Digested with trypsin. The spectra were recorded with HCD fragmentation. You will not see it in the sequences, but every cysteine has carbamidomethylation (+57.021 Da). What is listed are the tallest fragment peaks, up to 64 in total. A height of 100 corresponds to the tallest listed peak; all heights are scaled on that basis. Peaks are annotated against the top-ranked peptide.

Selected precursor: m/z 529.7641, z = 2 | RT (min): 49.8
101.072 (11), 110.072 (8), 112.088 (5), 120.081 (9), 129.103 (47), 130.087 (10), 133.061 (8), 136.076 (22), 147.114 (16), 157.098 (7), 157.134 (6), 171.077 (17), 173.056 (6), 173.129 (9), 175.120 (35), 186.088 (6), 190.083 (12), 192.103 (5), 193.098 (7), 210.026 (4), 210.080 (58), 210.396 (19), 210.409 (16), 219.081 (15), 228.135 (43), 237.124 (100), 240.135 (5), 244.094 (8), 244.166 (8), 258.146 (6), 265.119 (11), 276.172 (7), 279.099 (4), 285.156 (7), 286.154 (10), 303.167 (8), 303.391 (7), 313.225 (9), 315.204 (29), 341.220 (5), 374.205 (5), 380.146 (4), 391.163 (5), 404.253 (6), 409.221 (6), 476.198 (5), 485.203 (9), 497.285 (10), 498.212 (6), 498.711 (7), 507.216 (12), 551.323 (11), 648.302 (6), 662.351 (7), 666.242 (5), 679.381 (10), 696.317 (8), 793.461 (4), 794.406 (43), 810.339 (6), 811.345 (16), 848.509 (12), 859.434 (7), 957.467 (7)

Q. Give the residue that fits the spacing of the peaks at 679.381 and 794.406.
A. Peak-to-peak difference 115.025; matches aspartate (D), residue mass 115.027.

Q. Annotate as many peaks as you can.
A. a2+ = 237.124, y1-H2O+ = 129.103, y6+ = 794.406, immonium Y = 136.076, y1+ = 147.114, immonium Q = 101.072, b2+ = 265.119, y4+ = 551.323, y5+ = 679.381, y1-NH3+ = 130.087, immonium F = 120.081, y7+ = 957.467, y5-NH3+ = 662.351, y2-H2O+ = 258.146, y3+ = 404.253, internal DQF = 391.163, b3+ = 380.146

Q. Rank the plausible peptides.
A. TYDQFKEK, probability 99%

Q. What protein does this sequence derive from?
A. GH09380p1 (Dmel\CG42376, B7Z107), residues 66 to 73.

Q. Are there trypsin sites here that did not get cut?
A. Yes: after K6 (1 in all).